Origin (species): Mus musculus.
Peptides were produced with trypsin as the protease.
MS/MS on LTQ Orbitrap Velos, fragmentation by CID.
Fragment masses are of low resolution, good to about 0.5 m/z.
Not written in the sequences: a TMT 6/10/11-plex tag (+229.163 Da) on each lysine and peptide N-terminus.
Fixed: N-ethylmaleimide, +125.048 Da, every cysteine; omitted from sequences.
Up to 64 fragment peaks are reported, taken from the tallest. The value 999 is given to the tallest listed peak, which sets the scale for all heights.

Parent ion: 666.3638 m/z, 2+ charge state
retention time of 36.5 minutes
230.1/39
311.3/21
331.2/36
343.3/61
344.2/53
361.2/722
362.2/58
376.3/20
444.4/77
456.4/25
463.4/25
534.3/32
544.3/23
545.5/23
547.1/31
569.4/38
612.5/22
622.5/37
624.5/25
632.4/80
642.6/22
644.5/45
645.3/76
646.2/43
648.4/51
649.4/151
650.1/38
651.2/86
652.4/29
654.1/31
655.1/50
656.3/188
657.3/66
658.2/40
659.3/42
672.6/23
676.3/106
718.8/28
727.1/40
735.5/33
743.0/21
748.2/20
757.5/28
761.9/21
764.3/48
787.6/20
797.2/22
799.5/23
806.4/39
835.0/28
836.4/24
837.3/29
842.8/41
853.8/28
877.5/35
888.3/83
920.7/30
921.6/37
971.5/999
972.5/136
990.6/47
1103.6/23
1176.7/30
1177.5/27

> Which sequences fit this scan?
  TLPDTVDWR - 0.95

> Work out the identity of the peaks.
331.2 b(1); 343.3 y(2)-H2O; 361.2 y(2); 362.2 y(2) isotope; 656.3 b(4); 659.3 y(5)-NH3; 676.3 y(5); 757.5 b(5); 888.3 y(7); 971.5 b(7); 972.5 b(7) isotope

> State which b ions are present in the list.
b1, b4, b5 and b7.

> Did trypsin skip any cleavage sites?
No site was missed.

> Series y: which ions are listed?
y2, y5 and y7.

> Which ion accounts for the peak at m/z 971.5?
What appears at m/z 971.5 is b(7), namely the first 7 residues (TLPDTVD), charge 1+.